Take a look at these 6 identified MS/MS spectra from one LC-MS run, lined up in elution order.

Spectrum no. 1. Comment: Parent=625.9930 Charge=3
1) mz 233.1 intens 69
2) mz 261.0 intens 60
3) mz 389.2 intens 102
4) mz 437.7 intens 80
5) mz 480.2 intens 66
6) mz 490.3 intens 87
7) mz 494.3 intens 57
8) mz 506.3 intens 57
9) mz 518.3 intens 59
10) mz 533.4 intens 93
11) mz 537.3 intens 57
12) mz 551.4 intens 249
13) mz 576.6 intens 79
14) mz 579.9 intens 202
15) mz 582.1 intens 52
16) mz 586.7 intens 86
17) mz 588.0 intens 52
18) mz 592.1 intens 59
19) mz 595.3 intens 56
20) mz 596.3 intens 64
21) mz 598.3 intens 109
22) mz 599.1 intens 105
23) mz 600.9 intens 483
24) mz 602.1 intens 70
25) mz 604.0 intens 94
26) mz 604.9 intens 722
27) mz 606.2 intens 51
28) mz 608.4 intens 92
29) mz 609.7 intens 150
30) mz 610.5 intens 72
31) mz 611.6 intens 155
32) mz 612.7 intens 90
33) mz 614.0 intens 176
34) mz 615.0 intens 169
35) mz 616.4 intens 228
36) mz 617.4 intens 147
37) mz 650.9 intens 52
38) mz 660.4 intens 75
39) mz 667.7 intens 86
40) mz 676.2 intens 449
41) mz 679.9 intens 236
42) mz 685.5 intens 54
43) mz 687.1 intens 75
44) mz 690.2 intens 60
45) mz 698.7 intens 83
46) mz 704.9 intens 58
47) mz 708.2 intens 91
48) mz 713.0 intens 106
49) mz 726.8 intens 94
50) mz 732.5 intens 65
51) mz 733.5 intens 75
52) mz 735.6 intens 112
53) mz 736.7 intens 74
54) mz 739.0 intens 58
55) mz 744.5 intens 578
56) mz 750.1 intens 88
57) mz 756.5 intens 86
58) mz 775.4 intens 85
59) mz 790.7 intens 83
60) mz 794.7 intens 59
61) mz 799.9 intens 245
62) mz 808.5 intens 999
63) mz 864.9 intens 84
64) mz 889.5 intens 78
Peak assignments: 490.3 = y5, 604.9 = y6, 676.2 = y7, 775.4 = y8, 889.5 = y9, 579.9 = y11^2, 679.9 = y13^2, 744.5 = y14^2, 808.5 = y15^2, 864.9 = y16^2, 261.0 = b2, 389.2 = b3, 518.3 = b4, 437.7 = b7^2, 494.3 = b8^2, 551.4 = b9^2, 600.9 = b10^2, 233.1 = a2
Best candidate: M(ox)LQELSRLNVADNTGAK (near certain, 99%)
Intensity explained: 53% | Protein match: Large ribosomal subunit protein uL14 (rplN, Q4AAF0)

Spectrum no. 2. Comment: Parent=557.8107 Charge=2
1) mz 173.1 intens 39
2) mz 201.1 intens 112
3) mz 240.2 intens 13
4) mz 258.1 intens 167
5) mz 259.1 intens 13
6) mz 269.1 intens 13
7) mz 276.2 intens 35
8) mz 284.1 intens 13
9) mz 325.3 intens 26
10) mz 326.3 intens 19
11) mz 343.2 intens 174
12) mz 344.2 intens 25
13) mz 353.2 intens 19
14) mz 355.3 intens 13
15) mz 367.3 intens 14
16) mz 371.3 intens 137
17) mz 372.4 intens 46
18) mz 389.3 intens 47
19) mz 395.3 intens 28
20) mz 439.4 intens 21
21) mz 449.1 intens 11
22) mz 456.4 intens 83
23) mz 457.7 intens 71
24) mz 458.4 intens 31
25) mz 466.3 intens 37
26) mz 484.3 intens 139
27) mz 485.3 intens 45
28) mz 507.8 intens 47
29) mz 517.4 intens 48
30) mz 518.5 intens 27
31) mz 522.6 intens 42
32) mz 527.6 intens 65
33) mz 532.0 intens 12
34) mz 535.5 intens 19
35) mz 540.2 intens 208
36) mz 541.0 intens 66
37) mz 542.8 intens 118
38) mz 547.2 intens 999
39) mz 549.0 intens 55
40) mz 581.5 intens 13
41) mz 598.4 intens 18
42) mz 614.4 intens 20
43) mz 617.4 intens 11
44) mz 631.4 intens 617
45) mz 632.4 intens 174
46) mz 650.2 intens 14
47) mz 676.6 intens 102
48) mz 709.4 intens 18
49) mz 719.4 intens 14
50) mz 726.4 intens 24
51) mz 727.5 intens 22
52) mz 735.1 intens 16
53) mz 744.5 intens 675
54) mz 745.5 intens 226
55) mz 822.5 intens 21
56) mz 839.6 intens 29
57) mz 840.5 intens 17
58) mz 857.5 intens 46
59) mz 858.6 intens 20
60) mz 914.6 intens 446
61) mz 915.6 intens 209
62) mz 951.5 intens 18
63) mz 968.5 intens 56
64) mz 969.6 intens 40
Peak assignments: 276.2 = y2, 389.3 = y3, 517.4 = y4, 631.4 = y5, 744.5 = y6, 857.5 = y7, 914.6 = y8, 457.7 = y8^2, 522.6 = y9^2, 201.1 = b2, 258.1 = b3, 371.3 = b4, 484.3 = b5, 598.4 = b6, 968.5 = b9, 466.3 = b5-H2O, 822.5 = b8-NH3, 173.1 = a2, 343.2 = a4, 456.4 = a5, 549.0 = precursor-H2O^2, 372.4 = b4 isotope, 485.3 = b5 isotope, 632.4 = y5 isotope, 745.5 = y6 isotope, 858.6 = y7 isotope, 915.6 = y8 isotope, 969.6 = b9 isotope
Best candidate: AEGLINQLEK (near certain, 99%)
Intensity explained: 64% | Protein match: Chaperone protein DnaK (dnaK, Q4AAR4)

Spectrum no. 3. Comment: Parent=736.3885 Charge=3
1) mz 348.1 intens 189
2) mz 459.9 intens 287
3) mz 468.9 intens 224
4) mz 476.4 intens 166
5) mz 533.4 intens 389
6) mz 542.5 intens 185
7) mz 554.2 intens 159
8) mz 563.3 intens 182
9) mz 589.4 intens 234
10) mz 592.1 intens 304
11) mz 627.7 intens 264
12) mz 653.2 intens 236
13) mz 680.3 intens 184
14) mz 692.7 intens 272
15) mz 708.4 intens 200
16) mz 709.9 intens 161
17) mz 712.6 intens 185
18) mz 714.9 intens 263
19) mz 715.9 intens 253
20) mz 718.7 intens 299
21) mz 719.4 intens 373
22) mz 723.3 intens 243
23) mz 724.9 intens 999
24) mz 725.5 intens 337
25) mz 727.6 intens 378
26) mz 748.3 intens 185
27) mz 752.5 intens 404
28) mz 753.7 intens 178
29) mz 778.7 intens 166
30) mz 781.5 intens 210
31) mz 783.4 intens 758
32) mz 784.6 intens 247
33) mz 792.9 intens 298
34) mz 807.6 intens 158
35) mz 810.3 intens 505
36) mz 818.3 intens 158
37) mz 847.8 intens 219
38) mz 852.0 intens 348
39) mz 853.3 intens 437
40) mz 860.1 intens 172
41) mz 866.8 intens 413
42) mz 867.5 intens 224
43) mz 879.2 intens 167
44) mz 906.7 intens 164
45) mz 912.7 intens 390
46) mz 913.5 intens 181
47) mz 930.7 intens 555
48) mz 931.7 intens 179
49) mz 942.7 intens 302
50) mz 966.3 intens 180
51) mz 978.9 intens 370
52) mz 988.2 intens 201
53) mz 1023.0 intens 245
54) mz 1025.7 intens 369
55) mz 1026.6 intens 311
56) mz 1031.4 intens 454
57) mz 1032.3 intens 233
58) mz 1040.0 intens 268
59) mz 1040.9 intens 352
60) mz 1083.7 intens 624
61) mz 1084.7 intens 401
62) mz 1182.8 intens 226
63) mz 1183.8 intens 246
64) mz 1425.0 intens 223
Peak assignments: 348.1 = y3, 476.4 = y4, 589.4 = y5, 783.4 = y7, 912.7 = y8, 1025.7 = y9, 627.7 = y11^2, 752.5 = b6, 853.3 = b7, 1083.7 = b9, 542.5 = b9^2, 1182.8 = b10, 592.1 = b10^2, 810.3 = b14^2, 866.8 = b15^2, 930.7 = b16^2, 1031.4 = b18^2, 708.4 = y6-H2O, 879.2 = y16-H2O^2, 533.4 = b9-H2O^2, 753.7 = b6 isotope, 784.6 = y7 isotope, 913.5 = y8 isotope, 1084.7 = b9 isotope
Best candidate: RFEGYVTTEVLEGHLKNSK (near certain, 99%)
Intensity explained: 44% | Protein match: Putative thioredoxin (MHJ_0380, Q4A9V3)

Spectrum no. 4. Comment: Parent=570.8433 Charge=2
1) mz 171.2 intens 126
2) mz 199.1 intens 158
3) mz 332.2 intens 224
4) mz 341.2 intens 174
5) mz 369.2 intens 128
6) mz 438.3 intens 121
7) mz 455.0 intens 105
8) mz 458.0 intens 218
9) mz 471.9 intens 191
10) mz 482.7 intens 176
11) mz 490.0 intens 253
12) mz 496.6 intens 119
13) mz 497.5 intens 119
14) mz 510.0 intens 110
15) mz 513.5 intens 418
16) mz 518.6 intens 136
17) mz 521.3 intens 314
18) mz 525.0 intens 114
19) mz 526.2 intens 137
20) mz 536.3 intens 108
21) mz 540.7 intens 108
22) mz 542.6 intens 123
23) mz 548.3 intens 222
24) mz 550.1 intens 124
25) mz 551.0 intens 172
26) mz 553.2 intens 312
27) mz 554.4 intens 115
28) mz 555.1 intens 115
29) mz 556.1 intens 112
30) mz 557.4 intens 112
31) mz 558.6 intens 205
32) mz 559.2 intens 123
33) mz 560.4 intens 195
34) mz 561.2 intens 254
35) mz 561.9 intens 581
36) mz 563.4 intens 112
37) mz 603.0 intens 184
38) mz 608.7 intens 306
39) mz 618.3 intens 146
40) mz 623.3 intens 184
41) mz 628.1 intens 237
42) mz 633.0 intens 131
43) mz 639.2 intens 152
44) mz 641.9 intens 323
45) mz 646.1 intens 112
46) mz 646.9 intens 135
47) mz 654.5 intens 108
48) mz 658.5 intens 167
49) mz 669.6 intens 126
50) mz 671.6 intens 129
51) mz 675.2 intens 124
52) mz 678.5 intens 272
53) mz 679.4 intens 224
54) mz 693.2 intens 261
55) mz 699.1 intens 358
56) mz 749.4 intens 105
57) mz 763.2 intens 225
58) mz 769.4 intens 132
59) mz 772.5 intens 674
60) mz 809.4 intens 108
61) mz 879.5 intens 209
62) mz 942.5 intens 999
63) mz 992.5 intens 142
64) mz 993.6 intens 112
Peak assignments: 332.2 = y3, 658.5 = y6, 772.5 = y7, 942.5 = y9, 471.9 = y9^2, 521.3 = y10^2, 199.1 = b2, 369.2 = b4, 809.4 = b8, 171.2 = a2, 341.2 = a4, 561.9 = precursor-H2O^2
Best candidate: VVGINNLVNAK (near certain, 99%)
Intensity explained: 30% | Protein match: Putative ABC transporter ATP-binding protein (MHJ_0307, Q4AA24)

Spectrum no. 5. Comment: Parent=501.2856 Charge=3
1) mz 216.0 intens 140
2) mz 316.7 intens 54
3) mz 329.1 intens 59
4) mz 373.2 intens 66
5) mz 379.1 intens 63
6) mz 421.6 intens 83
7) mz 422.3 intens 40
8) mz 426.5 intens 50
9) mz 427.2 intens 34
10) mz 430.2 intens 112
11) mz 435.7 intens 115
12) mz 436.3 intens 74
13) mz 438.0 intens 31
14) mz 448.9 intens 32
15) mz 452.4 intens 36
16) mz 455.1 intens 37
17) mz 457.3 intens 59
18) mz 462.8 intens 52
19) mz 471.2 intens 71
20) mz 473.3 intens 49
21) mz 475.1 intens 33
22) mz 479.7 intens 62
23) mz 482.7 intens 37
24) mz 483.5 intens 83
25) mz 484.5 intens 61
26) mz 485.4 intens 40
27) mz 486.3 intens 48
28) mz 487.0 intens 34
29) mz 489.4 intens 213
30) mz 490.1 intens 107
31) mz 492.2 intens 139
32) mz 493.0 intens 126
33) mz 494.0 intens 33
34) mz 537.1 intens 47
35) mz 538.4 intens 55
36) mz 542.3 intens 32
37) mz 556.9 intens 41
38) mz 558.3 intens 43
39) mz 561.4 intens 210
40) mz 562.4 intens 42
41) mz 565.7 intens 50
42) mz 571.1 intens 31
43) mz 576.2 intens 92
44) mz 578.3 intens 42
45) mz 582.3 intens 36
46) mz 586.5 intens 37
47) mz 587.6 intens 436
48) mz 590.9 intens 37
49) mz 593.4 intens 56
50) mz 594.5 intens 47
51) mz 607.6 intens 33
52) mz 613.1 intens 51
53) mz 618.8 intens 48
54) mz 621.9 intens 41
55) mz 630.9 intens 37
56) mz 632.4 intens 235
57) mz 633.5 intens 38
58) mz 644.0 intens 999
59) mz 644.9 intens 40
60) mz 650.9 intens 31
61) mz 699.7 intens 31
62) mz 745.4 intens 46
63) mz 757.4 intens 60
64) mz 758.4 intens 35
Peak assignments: 430.2 = y4, 561.4 = y5, 632.4 = y6, 745.4 = y7, 587.6 = y11^2, 644.0 = y12^2, 216.0 = b2, 329.1 = b3, 435.7 = b8^2, 562.4 = y5 isotope, 633.5 = y6 isotope
Best candidate: SQIGNKEIAMGILK (near certain, 99%)
Intensity explained: 46% | Protein match: Peptide chain release factor 1 (prfA, Q4AAJ5)

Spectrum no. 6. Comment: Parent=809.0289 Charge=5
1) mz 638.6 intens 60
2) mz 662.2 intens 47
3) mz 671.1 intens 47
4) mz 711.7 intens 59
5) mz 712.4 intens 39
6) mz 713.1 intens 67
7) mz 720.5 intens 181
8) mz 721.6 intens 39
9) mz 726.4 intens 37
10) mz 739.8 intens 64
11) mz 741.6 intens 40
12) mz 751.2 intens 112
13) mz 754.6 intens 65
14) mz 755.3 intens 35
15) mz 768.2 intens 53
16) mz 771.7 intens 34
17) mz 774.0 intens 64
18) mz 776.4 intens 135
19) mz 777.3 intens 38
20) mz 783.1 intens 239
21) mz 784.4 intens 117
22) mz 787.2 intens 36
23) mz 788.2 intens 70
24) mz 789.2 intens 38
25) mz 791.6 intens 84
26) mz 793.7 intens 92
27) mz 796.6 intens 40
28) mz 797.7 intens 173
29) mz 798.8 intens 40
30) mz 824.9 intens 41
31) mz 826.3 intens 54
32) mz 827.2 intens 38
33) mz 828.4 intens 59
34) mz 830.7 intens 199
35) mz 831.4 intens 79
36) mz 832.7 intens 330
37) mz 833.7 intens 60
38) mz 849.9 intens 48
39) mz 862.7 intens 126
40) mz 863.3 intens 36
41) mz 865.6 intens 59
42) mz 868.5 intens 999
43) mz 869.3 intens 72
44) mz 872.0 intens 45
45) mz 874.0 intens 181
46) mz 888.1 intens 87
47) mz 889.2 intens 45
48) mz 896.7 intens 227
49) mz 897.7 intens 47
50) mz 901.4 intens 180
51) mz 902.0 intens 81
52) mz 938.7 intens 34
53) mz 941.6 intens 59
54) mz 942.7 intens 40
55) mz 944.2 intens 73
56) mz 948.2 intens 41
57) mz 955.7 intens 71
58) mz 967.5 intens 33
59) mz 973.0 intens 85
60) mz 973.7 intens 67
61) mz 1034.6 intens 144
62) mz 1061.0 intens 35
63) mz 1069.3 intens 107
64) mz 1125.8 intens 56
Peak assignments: 791.6 = y7, 783.1 = y14^2, 832.7 = y15^2, 896.7 = y16^2, 797.7 = y21^3, 830.7 = y22^3, 868.5 = y23^3, 973.0 = y26^3, 941.6 = b8, 1069.3 = b19^2, 793.7 = b21^3, 720.5 = y6 or b13^2, 901.4 = y24^3 or y8-H2O, 942.7 = b8 isotope
Best candidate: IKEVDNQNPSSQVLVEKNNLQVSSDNQNKATPYVLK (near certain, 99%)
Intensity explained: 49% | Protein match: Uncharacterized protein (MHP7448_0445, Q4A7S7)

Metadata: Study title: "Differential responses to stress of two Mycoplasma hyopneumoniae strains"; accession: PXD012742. Species in the dataset: Mesomycoplasma hyopneumoniae J and Mesomycoplasma hyopneumoniae 7448. The study compares proteome responses to heat and oxidative stress between a pathogenic (7448) and a non-pathogenic (J) strain of Mycoplasma hyopneumoniae. Cultures of each strain were grown under control or stress conditions, with biological replicates each analysed twice by LC-MS/MS. Protein extracts TCA-acetone precipitated, urea solubilised, reduced, alkylated, trypsin digested, HLB desalted; nanoLC on PepMap C18 with Orbitrap Elite data-dependent top-15 MS/MS, two technical replicates per biological replicate. Experimental condition: strain: 7448; treatment: control (no stress). Proteolytic enzyme: trypsin. How were the spectra acquired? On LTQ Orbitrap Elite, using CID. Fragment tolerance: 0.5 m/z.